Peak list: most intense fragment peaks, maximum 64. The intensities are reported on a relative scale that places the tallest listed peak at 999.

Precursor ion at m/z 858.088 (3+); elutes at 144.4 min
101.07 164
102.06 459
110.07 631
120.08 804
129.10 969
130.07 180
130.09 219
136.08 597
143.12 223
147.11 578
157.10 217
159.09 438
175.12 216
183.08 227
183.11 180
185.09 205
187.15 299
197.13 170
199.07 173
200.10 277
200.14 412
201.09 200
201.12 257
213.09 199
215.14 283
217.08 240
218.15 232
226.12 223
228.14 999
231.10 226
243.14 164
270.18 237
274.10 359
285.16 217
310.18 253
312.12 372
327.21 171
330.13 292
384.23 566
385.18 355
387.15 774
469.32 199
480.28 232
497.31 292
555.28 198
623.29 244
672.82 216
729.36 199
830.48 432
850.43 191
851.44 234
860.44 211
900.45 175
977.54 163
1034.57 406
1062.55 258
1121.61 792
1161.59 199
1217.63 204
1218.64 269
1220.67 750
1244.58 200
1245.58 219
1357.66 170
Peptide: [+42.0106]-ASEGITEIDSGLIETNYDNVVYK [90%]
Modifications: acetylation on the N-terminus | Molecular formula: C112H174N26O43 | Matched intensity: 26% | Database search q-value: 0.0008 | Protein match: ATP-dependent RNA helicase eIF4A (TIF1, P87206) | Observed mass: 2571.242 Da | Order not fixed by the main ion series: A1-S2, I5-L12, E14-N16, Y17-V21
Peaks accounted for:
102.06  immonium E
129.10  y1-H2O
130.09  y1-NH3
136.08  immonium Y
147.11  y1
183.08  b2-H2O
201.09  b2
310.18  y2
312.12  b3-H2O
330.13  b3
387.15  b4
900.45  y7
1244.58  y10
1357.66  y11

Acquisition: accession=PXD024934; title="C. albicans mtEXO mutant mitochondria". Origin (species): Candida albicans. The sample: material: isolated mitochondria; extract: FASP trypsin digest. The enzyme used for digestion was trypsin. Data were collected with HCD fragmentation on LTQ Orbitrap Elite.